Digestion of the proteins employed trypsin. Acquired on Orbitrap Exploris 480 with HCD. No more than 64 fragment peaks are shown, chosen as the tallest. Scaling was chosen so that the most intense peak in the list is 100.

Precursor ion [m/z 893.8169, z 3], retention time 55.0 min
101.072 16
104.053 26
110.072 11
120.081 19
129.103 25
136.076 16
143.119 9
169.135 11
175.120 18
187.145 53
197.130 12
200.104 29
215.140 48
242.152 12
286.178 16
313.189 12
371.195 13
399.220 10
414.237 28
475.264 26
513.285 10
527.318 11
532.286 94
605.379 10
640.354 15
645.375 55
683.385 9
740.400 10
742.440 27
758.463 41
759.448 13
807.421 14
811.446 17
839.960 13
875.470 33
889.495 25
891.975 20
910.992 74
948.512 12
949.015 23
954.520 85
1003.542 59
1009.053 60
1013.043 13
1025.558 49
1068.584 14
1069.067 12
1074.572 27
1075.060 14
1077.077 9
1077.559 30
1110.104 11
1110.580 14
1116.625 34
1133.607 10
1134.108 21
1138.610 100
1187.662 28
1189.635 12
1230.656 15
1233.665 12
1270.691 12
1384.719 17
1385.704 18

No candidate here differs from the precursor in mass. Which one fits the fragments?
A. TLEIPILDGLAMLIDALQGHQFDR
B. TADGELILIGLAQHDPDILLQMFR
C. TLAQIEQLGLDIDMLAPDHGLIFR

Choice C, TLAQIEQLGLDIDMLAPDHGLIFR. Counting the matched b and y ions gives 2 for A, 2 for B and 15 for C.

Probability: 99%
Assigned peaks: 101.072: Imm-Q | 104.053: Imm-M | 110.072: Imm-H | 120.081: Imm-F | 175.120: y1+ | 187.145: a2+ | 197.130: b2-H2O+ | 215.140: b2+ | 286.178: b3+ | 313.189: internal-LAQ | 371.195: internal-QIE | 414.237: b4+ | 513.285: y9++ | 527.318: b5+ | 605.379: y5+ | 740.400: y13-H2O++ | 742.440: y6+ | 891.975: y16++ | 948.512: y17++ | 949.015: y17++ isotope | 954.520: b9+ | 1003.542: y18-H2O++ | 1025.558: y9+ | 1077.077: y19++ | 1133.607: y20++ | 1134.108: y20++ isotope | 1384.719: y12+
Likely also present: AKHPLVIVGSEFSQGAGAAPVMAGIALNMLLGSVNR (4+), giving 475.264: y4+ | 532.286: y5+ | 645.375: y6+ | 889.495: y8+ | 1116.625: y10+ | 1187.662: y11+